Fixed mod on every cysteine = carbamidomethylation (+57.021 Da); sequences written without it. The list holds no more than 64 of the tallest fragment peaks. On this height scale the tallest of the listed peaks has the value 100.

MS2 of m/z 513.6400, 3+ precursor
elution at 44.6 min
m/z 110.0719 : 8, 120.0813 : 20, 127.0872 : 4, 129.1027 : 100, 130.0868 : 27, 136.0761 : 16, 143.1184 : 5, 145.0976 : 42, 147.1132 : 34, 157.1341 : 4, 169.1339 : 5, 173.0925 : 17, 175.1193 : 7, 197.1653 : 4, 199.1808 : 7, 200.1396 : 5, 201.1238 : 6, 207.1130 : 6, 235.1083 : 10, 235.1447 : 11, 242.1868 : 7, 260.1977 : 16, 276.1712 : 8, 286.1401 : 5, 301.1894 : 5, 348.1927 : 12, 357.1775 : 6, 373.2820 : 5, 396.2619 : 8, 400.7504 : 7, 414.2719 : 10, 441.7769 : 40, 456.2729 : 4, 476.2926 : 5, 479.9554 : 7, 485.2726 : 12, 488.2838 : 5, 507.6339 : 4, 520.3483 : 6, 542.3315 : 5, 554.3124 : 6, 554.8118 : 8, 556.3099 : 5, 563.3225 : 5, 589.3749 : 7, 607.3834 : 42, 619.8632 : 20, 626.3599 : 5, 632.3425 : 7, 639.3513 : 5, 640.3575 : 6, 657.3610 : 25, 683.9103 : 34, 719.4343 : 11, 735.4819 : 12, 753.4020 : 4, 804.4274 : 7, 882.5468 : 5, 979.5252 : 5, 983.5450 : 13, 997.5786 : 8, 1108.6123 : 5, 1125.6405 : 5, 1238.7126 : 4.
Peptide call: TAKLQDFKSFLLK, probability 99%
Monoisotopic mass: 1537.8868 Da
Backbone bonds with an ion: 12 of 12
Organism: Homo sapiens
Order not shown by the fragments: none
Annotated peaks: 147.1132 [y_1 +K] | 260.1977 [y_2 +L] | 373.2820 [y_3 +L] | 520.3483 [y_4 +F] | 607.3834 [y_5 +S] | 735.4819 [y_6 +K] | 882.5468 [y_7 +F] | 441.7769 [y_7²⁺] | 997.5786 [y_8 +D] | 1125.6405 [y_9 +Q] | 563.3225 [y_9²⁺] | 1238.7126 [y_10 +L] | 619.8632 [y_10²⁺] | 683.9103 [y_11²⁺ +K] | 456.2729 [y_11³⁺] | 719.4343 [y_12²⁺ +A] | 479.9554 [y_12³⁺] | 173.0925 [b_2 +TA] | 301.1894 [b_3 +K] | 414.2719 [b_4 +L] | 542.3315 [b_5 +Q] | 657.3610 [b_6 +D] | 804.4274 [b_7 +F] | 640.3575 [b_11²⁺] | 129.1027 [y_1-H2O] | 130.0868 [y_1-NH3] | 242.1868 [y_2-H2O] | 589.3749 [y_5-H2O] | 1108.6123 [y_9-NH3] | 554.3124 [y_9-H2O²⁺] | 554.8118 [y_9-NH3²⁺] | 396.2619 [b_4-H2O] | 639.3513 [b_6-H2O] | 145.0976 [a_2] | 507.6339 [parent-H2O³⁺] | 200.1396 [internal AK] | 207.1130 [internal SF-CO] | 235.1083 [internal SF] | 276.1712 [internal FK] | 348.1927 [internal SFL] | 357.1775 [internal LQD] | 485.2726 [internal KLQD] | 120.0813 [immonium F]

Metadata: Sample species: Homo sapiens. Protease for the digest: trypsin. The method of fragmentation was HCD.